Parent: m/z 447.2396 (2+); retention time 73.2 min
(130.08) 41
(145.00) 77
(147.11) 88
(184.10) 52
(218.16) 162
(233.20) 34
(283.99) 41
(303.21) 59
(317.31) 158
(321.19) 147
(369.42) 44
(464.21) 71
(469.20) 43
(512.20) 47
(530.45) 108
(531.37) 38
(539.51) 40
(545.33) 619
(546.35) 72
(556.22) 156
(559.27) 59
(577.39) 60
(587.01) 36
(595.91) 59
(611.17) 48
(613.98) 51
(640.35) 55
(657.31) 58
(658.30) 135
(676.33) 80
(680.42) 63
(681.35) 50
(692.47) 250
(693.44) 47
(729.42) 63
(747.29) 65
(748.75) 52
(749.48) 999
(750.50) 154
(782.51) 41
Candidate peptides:
  GSGFDIVAK, confident, 99%
Modifications: none
Formula: C40H64N10O13
Error: -0.9 ppm
Backbone bonds with an ion: 7 of 8
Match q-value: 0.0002
Source protein: Transcriptional regulator (B9G79_02165, A0A1Z3N4Q6)
Location: 67-75
Species: Bdellovibrio bacteriovorus
Neutral mass: 892.465 Da
Assigned peaks: 147.11 y1, 218.16 y2, 317.31 y3, 545.33 y5, 692.47 y6, 749.48 y7, 145.00 b2, 464.21 b5, 577.39 b6, 676.33 b7, 747.29 b8, 130.08 y1-NH3, 184.10 b3-H2O, 559.27 b6-H2O, 658.30 b7-H2O, 729.42 b8-H2O, 321.19 a4, 546.35 y5 iso1, 693.44 y6 iso1, 750.50 y7 iso1

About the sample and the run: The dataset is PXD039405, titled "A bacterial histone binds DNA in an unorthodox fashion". Experimental condition: organism: Bdellovibrio bacteriovorus; material: cells; extract: sucrose gradient top fraction (soluble cytosolic proteins); method: LTQ Orbitrap Velos, CID, 120 min stepped gradient. Enzyme: trypsin. For these spectra the fragmentation method was CID. Fragments were measured at unit resolution, so match them within 0.5 m/z.